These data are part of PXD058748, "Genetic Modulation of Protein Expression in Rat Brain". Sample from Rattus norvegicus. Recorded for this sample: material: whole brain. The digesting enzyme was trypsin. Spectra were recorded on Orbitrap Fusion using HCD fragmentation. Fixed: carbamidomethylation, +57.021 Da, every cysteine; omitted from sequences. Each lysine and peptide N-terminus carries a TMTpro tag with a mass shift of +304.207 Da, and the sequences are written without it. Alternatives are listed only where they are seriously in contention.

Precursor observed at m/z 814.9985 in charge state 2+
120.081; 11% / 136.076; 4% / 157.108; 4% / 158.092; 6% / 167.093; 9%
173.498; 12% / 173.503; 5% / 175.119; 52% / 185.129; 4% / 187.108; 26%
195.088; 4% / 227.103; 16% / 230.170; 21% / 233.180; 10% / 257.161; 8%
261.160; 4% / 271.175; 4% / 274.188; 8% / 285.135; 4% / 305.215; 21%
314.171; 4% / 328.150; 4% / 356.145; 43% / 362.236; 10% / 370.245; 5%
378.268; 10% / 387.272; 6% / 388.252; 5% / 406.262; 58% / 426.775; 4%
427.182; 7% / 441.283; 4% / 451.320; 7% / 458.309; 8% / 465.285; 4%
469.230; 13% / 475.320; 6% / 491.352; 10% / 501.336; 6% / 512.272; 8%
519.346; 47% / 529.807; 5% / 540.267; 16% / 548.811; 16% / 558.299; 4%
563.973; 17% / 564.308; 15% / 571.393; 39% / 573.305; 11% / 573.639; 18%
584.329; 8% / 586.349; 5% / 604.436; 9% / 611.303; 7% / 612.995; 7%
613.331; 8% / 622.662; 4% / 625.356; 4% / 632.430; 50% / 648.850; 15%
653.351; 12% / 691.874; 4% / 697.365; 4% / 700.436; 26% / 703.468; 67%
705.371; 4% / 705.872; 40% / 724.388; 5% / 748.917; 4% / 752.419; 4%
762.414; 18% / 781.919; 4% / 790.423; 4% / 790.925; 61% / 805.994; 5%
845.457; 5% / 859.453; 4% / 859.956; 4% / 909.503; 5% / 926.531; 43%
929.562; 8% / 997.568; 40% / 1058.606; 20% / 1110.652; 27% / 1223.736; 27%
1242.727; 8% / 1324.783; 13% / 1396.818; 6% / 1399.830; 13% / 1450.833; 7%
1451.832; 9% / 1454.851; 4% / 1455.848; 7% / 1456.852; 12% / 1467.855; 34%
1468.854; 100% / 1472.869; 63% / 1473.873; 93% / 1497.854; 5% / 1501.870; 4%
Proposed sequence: TLIAPEELALVR, 99%
Modified residues: only the fixed ones
Precursor mass error: -0.6 ppm
Intensity explained: 46%
Backbone bonds with an ion: 10 of 11
Protein match: Small ribosomal subunit protein mS29 (Dap3, A0A0G2K264)
Residues: 278-289
Protein's organism: Rattus norvegicus
Neutral mass: 1627.982 Da
Interpreted peaks: 703.47 b4, 406.26 b1, 175.12 y1, 632.43 b3, 519.35 b2, 926.53 y8, 356.15 internal PEE, 997.57 y9, 571.39 y5, 1110.65 y10, 1223.74 y11, 700.44 y6, 305.22 cleaved tag, 1058.61 b7, 540.27 internal PEELA, 469.23 internal PEEL, 653.35 internal PEELAL, 491.35 a2, 378.27 a1, 604.44 a3, 458.31 y4, 929.56 b6, 257.16 y2-NH3, 274.19 y2, 1242.73 b9, 427.18 internal APEE, 501.34 b2-H2O, 158.09 y1-NH3, 387.27 y3, 805.99 precursor-H2O²⁺, 909.50 y8-NH3, 370.25 y3-NH3, 314.17 internal ELA, 441.28 y4-NH3, 157.11 y1-H2O